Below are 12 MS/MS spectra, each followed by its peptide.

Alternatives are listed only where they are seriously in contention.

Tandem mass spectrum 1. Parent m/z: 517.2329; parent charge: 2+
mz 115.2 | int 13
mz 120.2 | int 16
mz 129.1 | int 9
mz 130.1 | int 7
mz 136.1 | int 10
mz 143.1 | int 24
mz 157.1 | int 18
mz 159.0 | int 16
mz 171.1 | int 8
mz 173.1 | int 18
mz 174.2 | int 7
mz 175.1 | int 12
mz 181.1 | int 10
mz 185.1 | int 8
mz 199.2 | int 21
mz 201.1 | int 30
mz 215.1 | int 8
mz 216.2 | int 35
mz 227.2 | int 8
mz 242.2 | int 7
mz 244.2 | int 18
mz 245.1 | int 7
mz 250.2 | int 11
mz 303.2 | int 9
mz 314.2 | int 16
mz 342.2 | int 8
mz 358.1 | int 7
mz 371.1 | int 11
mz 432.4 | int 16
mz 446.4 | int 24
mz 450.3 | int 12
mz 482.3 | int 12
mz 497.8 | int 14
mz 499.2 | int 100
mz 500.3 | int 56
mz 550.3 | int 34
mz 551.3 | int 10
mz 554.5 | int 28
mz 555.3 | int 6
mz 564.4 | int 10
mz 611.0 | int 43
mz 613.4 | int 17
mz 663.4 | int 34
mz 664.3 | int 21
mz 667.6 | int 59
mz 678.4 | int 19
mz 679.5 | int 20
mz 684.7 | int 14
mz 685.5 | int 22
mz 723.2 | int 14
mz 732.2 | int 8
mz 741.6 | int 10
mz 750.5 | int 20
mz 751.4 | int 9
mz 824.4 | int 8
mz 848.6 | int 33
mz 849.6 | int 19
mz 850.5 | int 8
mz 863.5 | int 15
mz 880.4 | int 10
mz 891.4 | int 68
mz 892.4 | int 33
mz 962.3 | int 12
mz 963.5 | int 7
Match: AAC[+125.0477]LC[+125.0477]FR
Estimated probability: 0.90
Fragment matches: 175.1 [y1]; 550.3 [y3]; 663.4 [y4]; 891.4 [y5]; 446.4 [y5++]; 962.3 [y6]; 143.1 [b2]; 371.1 [b3]; 157.1 [y1-H2O]; 115.2 [a2]; 120.2 [immonium F]; 551.3 [y3 iso1]; 892.4 [y5 iso1]; 963.5 [y6 iso1]

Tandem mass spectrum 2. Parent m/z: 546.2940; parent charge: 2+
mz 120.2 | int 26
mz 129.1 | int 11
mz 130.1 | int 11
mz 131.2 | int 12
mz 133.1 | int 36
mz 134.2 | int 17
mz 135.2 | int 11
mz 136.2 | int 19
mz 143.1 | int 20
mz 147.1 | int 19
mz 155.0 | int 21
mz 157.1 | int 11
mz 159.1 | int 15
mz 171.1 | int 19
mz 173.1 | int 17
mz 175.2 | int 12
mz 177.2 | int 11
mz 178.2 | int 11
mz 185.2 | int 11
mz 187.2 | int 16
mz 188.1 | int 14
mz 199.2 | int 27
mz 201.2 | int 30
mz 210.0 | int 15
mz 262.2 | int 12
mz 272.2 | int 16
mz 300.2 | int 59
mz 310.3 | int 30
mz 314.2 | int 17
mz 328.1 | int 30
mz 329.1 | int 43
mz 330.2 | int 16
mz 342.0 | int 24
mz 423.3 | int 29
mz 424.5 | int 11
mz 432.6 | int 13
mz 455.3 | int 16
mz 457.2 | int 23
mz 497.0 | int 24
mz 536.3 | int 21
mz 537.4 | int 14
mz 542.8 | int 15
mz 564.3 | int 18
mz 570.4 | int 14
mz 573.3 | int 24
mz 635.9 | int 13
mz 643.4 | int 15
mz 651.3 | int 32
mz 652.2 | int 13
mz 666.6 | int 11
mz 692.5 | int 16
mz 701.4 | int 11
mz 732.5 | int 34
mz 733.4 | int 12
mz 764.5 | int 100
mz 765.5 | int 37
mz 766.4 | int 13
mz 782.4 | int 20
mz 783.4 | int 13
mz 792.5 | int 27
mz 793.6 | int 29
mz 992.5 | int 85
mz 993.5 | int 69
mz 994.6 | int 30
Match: VC[+125.0477]LDIIYK
Estimated probability: 0.90
Organism: Homo sapiens
Fragment matches: 147.1 [y1]; 310.3 [y2]; 423.3 [y3]; 536.3 [y4]; 651.3 [y5]; 764.5 [y6]; 992.5 [y7]; 497.0 [y7++]; 328.1 [b2]; 782.4 [b6]; 129.1 [y1-H2O]; 300.2 [a2]; 136.2 [immonium Y]; 424.5 [y3 iso1]; 652.2 [y5 iso1]; 765.5 [y6 iso1]; 783.4 [b6 iso1]; 993.5 [y7 iso1]

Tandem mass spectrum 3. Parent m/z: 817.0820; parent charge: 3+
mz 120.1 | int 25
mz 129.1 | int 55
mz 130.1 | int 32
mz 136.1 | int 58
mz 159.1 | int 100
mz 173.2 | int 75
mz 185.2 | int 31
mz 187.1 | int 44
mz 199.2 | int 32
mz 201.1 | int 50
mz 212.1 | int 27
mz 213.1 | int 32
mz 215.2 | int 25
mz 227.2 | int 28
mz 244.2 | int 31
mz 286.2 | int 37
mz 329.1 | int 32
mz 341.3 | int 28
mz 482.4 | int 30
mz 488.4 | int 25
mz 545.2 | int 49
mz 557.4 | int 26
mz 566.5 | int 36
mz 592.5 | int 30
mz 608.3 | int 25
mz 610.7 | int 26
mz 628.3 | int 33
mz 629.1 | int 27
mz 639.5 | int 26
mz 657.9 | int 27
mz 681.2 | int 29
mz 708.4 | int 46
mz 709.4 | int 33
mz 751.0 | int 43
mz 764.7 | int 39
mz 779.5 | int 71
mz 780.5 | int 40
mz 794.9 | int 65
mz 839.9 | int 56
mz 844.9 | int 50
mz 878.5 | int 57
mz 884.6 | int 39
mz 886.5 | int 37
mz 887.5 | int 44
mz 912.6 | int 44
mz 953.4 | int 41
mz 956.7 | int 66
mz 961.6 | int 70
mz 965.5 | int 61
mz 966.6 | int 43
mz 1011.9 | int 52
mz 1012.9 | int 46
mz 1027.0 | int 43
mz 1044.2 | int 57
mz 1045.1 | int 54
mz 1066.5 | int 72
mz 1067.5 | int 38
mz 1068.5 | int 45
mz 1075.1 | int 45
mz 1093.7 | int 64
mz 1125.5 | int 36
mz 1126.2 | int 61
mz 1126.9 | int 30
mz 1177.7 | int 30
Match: DKVLTAEELNAAQTSVAYGC[+125.0477]IK
Estimated probability: 0.90
Organism: Homo sapiens
Fragment matches: 488.4 [y3]; 545.2 [y4]; 708.4 [y5]; 779.5 [y6]; 878.5 [y7]; 965.5 [y8]; 1066.5 [y9]; 244.2 [b2]; 557.4 [b5]; 886.5 [b8]; 953.4 [b18++]; 129.1 [y1-H2O]; 1177.7 [y10-NH3]; 227.2 [b2-NH3]; 628.3 [b12++ or b6]; 136.1 [immonium Y]; 780.5 [y6 iso1]; 966.6 [y8 iso1]; 1067.5 [y9 iso1]

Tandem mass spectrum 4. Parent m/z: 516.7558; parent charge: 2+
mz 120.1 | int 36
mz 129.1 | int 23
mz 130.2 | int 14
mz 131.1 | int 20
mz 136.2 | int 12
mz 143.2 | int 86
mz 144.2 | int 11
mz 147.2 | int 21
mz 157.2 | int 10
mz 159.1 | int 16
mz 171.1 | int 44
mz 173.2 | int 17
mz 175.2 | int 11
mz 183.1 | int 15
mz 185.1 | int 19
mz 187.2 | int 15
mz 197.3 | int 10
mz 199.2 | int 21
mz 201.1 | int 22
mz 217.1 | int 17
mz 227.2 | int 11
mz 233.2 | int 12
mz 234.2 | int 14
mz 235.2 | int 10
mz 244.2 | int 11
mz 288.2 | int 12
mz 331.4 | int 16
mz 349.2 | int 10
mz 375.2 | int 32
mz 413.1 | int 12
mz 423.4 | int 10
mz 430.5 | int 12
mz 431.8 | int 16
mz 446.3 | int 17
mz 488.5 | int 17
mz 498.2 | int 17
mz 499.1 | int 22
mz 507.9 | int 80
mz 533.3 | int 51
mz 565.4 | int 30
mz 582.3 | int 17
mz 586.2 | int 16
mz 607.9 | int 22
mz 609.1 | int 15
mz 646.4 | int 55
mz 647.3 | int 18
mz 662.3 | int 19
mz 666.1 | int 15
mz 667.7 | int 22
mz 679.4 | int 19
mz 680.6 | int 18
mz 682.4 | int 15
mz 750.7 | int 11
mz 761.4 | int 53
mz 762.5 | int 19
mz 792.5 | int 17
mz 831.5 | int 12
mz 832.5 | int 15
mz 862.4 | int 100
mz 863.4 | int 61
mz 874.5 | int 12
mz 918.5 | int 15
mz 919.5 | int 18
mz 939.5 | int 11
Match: GLTDLSAC[+125.0477]K
Estimated probability: 0.90
Organism: Homo sapiens
Fragment matches: 147.2 [y1]; 375.2 [y2]; 446.3 [y3]; 533.3 [y4]; 646.4 [y5]; 761.4 [y6]; 862.4 [y7]; 431.8 [y7++]; 488.5 [y8++]; 171.1 [b2]; 129.1 [y1-H2O]; 143.2 [a2]; 244.2 [a3]; 507.9 [parent-H2O++]; 647.3 [y5 iso1]; 762.5 [y6 iso1]; 863.4 [y7 iso1]

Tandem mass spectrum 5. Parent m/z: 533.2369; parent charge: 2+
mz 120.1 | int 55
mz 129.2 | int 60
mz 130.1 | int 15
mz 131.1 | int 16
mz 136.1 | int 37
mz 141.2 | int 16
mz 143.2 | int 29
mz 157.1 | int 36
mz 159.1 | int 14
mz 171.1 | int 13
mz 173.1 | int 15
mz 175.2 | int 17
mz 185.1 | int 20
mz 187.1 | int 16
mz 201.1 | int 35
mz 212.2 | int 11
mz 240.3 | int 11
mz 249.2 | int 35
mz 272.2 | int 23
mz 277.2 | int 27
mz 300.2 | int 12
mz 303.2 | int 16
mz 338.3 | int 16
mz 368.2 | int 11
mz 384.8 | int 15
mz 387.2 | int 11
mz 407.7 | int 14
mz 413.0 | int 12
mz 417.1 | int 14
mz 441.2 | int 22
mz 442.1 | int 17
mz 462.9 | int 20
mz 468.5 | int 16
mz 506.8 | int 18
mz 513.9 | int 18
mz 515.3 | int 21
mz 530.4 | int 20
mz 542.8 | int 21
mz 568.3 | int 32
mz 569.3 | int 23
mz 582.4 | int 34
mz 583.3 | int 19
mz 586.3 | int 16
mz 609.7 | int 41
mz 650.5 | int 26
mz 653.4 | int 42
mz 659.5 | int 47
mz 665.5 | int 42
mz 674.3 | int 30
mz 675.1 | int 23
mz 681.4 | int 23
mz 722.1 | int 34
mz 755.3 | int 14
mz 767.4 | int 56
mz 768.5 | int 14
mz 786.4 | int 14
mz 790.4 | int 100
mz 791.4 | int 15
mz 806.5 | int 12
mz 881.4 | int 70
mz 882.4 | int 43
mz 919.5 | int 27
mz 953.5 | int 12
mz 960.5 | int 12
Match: ALC[+125.0477]ADEYR
Estimated probability: 0.90
Organism: Homo sapiens
Fragment matches: 175.2 [y1]; 338.3 [y2]; 582.4 [y4]; 653.4 [y5]; 881.4 [y6]; 185.1 [b2]; 157.1 [a2 or y1-H2O]; 136.1 [immonium Y]; 882.4 [y6 iso1]

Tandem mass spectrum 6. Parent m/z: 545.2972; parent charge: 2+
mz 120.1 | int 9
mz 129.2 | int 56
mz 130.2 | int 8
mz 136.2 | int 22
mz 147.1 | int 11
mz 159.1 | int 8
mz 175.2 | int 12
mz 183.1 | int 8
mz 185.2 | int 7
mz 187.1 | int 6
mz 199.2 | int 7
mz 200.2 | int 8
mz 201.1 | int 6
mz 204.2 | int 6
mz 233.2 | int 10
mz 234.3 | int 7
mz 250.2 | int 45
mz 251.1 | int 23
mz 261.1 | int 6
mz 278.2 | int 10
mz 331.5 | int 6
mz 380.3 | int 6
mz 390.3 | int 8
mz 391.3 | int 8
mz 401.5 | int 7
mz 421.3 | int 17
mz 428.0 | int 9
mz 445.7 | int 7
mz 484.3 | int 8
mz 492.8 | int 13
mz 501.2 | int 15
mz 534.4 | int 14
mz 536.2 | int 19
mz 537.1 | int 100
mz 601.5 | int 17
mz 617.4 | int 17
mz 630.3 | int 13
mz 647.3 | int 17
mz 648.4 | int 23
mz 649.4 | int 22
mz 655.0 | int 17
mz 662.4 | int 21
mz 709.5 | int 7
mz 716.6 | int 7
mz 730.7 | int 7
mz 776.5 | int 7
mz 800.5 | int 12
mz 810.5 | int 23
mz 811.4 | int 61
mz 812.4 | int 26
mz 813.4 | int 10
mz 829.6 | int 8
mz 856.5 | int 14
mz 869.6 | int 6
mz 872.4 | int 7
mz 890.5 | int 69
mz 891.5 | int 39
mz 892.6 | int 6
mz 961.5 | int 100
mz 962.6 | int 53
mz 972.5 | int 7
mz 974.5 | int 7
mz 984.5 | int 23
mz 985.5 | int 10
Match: KAC[+125.0477]QIFVR
Estimated probability: 0.90
Organism: Homo sapiens
Fragment matches: 175.2 [y1]; 421.3 [y3]; 534.4 [y4]; 662.4 [y5]; 890.5 [y6]; 445.7 [y6++]; 961.5 [y7]; 200.2 [b2]; 872.4 [y6-H2O]; 183.1 [b2-NH3]; 536.2 [parent-H2O++]; 120.1 [immonium F]; 891.5 [y6 iso1]; 962.6 [y7 iso1]

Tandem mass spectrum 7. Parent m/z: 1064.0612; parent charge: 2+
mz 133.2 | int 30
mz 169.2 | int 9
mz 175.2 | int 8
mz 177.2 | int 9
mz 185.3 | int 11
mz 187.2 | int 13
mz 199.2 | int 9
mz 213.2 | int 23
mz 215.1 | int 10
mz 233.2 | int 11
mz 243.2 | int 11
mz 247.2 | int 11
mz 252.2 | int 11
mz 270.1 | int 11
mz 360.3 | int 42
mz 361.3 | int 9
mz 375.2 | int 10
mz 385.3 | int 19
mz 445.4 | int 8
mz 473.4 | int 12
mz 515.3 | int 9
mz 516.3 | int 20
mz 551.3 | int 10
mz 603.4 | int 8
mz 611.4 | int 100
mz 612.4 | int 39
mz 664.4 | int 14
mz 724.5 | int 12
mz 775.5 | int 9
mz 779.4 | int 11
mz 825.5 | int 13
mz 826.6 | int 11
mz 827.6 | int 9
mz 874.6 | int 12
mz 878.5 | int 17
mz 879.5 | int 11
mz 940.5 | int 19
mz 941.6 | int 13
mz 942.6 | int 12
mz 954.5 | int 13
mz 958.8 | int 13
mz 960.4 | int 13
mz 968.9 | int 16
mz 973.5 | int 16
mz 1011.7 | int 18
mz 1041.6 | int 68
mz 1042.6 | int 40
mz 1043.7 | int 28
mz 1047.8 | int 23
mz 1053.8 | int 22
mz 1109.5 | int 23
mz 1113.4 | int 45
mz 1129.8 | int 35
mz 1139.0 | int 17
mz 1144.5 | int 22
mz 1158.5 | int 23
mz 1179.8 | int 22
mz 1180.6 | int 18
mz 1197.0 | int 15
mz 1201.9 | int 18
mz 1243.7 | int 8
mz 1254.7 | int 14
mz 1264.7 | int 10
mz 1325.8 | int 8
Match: VLFIC[+125.0477]TANVTDTIPEPLR
Estimated probability: 0.90
Organism: Homo sapiens
Fragment matches: 175.2 [y1]; 385.3 [y3]; 611.4 [y5]; 724.5 [y6]; 825.5 [y7]; 940.5 [y8]; 1041.6 [y9]; 1254.7 [y11]; 1325.8 [y12]; 213.2 [b2]; 360.3 [b3]; 473.4 [b4]; 270.1 [y2-H2O]; 185.3 [a2]; 445.4 [a4]; 361.3 [b3 iso1]; 612.4 [y5 iso1]; 941.6 [y8 iso1]; 1042.6 [y9 iso1]

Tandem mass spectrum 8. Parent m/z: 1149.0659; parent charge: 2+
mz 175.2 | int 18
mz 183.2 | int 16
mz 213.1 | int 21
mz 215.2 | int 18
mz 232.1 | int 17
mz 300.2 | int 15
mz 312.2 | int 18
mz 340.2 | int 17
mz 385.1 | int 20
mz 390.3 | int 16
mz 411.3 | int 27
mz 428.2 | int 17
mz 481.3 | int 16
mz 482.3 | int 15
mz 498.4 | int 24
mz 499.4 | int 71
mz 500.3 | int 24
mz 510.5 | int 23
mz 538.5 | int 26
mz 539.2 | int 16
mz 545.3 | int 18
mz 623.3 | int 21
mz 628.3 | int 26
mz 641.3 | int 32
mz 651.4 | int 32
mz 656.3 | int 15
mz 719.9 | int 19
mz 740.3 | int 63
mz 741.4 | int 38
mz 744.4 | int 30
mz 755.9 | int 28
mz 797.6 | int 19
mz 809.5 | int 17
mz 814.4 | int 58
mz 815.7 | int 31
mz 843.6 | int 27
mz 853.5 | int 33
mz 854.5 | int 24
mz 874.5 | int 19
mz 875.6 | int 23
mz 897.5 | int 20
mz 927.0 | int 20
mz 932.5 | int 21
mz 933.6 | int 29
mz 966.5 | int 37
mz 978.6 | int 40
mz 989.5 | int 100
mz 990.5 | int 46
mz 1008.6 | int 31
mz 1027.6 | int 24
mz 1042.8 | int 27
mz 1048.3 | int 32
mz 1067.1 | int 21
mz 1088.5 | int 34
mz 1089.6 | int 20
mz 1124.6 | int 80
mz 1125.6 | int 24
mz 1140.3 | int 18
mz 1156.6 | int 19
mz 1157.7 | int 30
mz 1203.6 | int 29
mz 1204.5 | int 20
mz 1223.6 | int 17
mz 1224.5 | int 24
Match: SDPLC[+125.0477]VLLQDVGGGSWAELGR
Estimated probability: 0.90
Organism: Homo sapiens
Fragment matches: 175.2 [y1]; 232.1 [y2]; 545.3 [y5]; 875.6 [y8]; 932.5 [y9]; 989.5 [y10]; 1088.5 [y11]; 1203.6 [y12]; 1048.3 [y19++]; 300.2 [b3]; 641.3 [b5]; 740.3 [b6]; 853.5 [b7]; 966.5 [b8]; 215.2 [y2-NH3]; 623.3 [b5-H2O]; 1140.3 [parent-H2O++]; 741.4 [b6 iso1]; 990.5 [y10 iso1]; 1089.6 [y11 iso1]; 1204.5 [y12 iso1]

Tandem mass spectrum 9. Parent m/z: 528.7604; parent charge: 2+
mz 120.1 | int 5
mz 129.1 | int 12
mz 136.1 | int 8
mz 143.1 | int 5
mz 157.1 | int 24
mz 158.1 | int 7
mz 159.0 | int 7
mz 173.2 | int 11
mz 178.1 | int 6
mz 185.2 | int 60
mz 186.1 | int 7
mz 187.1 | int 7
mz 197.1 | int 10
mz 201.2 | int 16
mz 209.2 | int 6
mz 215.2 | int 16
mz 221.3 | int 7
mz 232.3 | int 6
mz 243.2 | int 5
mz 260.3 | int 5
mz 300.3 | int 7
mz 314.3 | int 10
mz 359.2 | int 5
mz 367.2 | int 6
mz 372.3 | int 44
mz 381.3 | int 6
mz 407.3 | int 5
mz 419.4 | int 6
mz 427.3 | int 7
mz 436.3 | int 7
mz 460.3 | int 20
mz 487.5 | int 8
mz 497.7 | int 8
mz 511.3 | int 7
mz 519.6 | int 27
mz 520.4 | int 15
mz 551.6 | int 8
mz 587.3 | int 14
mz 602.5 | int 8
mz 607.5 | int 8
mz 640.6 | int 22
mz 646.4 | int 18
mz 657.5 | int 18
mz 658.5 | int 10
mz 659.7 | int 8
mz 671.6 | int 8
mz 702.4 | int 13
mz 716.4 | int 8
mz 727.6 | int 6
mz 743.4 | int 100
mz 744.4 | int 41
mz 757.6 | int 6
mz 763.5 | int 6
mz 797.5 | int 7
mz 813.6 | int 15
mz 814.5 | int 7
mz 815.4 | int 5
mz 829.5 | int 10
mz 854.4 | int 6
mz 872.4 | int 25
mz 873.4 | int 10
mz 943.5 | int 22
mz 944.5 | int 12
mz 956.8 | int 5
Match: IAEPSVC[+125.0477]GR
Estimated probability: 0.90
Organism: Homo sapiens
Fragment matches: 232.3 [y2]; 460.3 [y3]; 646.4 [y5]; 743.4 [y6]; 372.3 [y6++]; 872.4 [y7]; 943.5 [y8]; 185.2 [b2]; 314.3 [b3]; 215.2 [y2-NH3]; 797.5 [a7]; 157.1 [y1-H2O or a2]; 744.4 [y6 iso1]; 873.4 [y7 iso1]; 944.5 [y8 iso1]

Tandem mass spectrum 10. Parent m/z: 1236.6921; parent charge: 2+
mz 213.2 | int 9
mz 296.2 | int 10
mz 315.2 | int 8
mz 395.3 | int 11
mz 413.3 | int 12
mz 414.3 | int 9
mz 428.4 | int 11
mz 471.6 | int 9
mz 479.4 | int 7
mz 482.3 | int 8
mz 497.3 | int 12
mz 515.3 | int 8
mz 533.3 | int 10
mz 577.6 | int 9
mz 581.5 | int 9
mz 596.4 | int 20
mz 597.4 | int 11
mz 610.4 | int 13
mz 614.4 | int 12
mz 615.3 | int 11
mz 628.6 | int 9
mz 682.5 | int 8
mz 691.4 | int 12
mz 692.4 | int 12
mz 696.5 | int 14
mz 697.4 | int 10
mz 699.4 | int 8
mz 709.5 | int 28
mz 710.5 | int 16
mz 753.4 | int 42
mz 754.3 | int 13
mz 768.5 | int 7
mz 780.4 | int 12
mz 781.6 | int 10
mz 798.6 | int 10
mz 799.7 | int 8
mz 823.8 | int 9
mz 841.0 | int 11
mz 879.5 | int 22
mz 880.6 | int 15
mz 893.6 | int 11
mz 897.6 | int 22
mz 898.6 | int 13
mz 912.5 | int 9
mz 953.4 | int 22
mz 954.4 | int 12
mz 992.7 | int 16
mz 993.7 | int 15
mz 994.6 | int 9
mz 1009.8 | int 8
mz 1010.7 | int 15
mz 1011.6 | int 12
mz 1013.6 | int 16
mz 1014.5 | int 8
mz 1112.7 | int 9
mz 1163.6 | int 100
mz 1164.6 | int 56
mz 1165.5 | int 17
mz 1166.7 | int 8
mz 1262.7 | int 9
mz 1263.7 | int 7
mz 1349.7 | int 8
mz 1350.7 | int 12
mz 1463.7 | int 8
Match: IVTVNSILGIISVPLSIGYC[+125.0477]ASK
Estimated probability: 0.90
Organism: Homo sapiens
Fragment matches: 533.3 [y4]; 696.5 [y5]; 753.4 [y6]; 953.4 [y8]; 1163.6 [y10]; 1262.7 [y11]; 1349.7 [y12]; 213.2 [b2]; 413.3 [b4]; 614.4 [b6]; 897.6 [b9]; 1010.7 [b10]; 515.3 [y4-H2O]; 296.2 [b3-H2O]; 395.3 [b4-H2O]; 596.4 [b6-H2O]; 709.5 [b7-H2O]; 879.5 [b9-H2O]; 992.7 [b10-H2O]; 699.4 [a7]; 754.3 [y6 iso1]; 898.6 [b9 iso1]; 954.4 [y8 iso1]; 1164.6 [y10 iso1]; 1263.7 [y11 iso1]

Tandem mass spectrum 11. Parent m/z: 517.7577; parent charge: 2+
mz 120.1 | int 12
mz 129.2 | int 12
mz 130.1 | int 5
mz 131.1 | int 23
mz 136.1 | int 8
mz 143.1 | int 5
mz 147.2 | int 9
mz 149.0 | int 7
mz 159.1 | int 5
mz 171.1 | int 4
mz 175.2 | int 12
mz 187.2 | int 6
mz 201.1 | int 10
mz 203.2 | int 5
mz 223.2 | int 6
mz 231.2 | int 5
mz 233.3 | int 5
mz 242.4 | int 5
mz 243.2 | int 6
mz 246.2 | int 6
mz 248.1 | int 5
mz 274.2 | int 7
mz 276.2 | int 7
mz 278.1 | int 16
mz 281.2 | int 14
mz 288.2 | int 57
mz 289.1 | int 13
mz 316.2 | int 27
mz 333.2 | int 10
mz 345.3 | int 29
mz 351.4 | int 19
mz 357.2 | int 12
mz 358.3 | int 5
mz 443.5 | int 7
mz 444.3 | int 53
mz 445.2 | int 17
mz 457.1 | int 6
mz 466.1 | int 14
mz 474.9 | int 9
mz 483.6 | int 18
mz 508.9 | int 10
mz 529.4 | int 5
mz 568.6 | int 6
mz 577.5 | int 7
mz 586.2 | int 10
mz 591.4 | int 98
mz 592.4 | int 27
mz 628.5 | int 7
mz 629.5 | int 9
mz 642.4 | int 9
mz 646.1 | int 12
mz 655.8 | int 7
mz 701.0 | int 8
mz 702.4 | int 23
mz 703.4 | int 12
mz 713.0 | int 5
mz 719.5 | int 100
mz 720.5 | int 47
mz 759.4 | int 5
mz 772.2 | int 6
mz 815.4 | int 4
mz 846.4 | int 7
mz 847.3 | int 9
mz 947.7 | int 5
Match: SC[+125.0477]QFVAVR
Estimated probability: 0.90
Organism: Homo sapiens
Fragment matches: 175.2 [y1]; 274.2 [y2]; 345.3 [y3]; 591.4 [y5]; 719.5 [y6]; 316.2 [b2]; 444.3 [b3]; 702.4 [y6-NH3]; 288.2 [a2]; 508.9 [parent-H2O++]; 120.1 [immonium F]; 445.2 [b3 iso1]; 592.4 [y5 iso1]; 703.4 [y6-NH3 iso1]; 720.5 [y6 iso1]

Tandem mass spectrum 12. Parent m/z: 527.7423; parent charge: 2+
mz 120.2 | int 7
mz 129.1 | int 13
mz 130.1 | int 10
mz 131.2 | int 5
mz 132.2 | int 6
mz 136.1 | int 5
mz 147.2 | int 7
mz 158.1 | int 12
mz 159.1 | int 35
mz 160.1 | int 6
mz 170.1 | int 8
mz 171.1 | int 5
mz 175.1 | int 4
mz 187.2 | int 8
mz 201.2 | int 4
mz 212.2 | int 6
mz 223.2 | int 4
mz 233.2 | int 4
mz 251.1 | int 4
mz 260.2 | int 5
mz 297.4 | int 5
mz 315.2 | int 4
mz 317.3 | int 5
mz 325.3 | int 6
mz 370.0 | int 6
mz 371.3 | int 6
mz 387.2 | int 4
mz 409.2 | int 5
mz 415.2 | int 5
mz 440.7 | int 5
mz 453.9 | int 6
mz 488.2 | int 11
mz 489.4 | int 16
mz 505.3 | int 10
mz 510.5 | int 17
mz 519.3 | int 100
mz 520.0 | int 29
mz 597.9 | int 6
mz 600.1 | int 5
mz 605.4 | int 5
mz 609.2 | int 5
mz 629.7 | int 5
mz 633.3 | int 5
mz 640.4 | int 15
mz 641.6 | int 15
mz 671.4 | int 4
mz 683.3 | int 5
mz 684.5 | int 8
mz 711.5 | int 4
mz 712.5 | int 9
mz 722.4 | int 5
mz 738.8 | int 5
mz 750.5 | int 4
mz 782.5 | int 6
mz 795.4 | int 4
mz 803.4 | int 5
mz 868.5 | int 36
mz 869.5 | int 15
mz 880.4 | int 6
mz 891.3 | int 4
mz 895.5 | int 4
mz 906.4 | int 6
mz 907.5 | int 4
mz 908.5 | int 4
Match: WC[+125.0477]NEHLK
Estimated probability: 0.90
Fragment matches: 147.2 [y1]; 260.2 [y2]; 640.4 [y5]; 868.5 [y6]; 415.2 [b2]; 795.4 [b5]; 908.5 [b6]; 129.1 [y1-H2O]; 891.3 [b6-NH3]; 387.2 [a2]; 869.5 [y6 iso1]

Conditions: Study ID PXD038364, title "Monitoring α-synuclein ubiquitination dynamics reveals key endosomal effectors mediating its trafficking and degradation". The sample was taken from Homo sapiens. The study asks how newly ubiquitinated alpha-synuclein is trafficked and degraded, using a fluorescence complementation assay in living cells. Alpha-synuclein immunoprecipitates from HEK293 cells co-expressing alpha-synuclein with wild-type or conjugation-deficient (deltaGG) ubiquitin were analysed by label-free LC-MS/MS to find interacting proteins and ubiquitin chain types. Enzyme: trypsin. Fragments were measured at unit resolution, so match them within 0.5 m/z.